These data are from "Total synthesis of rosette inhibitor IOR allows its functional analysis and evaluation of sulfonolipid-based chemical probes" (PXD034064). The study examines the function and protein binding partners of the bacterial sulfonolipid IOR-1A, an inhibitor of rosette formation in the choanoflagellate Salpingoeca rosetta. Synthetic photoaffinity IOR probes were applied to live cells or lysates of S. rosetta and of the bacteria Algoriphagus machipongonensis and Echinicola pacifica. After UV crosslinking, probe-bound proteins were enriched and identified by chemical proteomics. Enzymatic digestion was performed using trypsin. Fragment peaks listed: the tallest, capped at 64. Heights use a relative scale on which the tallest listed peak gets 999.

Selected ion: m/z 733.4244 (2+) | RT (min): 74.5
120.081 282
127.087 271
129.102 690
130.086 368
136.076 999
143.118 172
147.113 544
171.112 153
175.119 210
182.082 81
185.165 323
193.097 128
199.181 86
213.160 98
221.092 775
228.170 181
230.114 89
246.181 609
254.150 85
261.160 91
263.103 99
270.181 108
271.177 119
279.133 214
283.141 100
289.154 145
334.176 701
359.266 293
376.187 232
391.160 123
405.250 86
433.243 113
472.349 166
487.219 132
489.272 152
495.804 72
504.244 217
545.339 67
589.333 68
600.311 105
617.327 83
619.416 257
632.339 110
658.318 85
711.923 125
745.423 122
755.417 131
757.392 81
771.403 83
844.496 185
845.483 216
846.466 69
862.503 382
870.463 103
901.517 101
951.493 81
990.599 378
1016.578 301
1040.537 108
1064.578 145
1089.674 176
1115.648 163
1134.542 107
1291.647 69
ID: not identified